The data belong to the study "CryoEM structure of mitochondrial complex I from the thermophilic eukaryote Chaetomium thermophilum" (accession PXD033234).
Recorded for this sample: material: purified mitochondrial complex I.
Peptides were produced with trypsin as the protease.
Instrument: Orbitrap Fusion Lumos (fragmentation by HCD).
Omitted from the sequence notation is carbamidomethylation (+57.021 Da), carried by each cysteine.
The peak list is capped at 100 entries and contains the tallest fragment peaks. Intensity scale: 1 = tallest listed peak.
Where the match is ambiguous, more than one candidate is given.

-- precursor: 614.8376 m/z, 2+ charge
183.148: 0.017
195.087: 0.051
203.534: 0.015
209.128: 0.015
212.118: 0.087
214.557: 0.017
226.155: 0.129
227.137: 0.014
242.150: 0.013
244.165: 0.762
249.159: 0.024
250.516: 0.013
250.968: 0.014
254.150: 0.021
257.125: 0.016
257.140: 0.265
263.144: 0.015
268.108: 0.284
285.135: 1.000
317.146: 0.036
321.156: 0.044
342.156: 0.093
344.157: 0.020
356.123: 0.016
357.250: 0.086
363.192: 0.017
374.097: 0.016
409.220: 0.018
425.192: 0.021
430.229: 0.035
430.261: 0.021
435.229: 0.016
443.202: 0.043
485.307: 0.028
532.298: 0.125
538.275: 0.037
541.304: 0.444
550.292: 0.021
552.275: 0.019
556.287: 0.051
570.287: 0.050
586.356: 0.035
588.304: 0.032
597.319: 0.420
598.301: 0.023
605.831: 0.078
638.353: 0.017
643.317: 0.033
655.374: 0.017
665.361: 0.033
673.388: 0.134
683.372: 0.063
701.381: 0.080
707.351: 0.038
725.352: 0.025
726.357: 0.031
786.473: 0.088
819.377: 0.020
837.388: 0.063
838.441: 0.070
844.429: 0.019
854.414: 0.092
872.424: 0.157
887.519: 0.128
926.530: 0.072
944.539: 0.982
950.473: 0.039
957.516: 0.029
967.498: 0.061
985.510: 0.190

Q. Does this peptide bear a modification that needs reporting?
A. Negative.

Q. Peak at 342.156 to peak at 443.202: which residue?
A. A gap of 101.046 fits threonine (T), residue mass 101.048.

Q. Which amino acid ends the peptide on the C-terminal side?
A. Lysine (K)

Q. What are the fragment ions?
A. 195.087 is internal HG; 226.155 is y2-H2O+; 227.137 is y2-NH3+; 242.150 is internal QL; 244.165 is y2+; 257.140 is a2+; 285.135 is b2+; 317.146 is internal STQ; 342.156 is b3+; 357.250 is y3+; 409.220 is internal HGTI; 425.192 is b4-H2O+; 430.229 is internal ISTQ; 443.202 is b4+; 485.307 is y4+; 532.298 is y10-H2O++; 538.275 is b5-H2O+; 541.304 is y10++; 556.287 is b5+; 586.356 is y5+; 605.831 is precursor-H2O++; 643.317 is b6+; 655.374 is y6-H2O+; 673.388 is y6+; 726.357 is b7-H2O+; 786.473 is y7+; 844.429 is a8+; 854.414 is b8-H2O+; 872.424 is b8+; 887.519 is y8+; 926.530 is y9-H2O+; 944.539 is y9+; 957.516 is a9+; 967.498 is b9-H2O+; 985.510 is b9+

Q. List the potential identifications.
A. FHGTISTQLPK
Chance of being right: 99%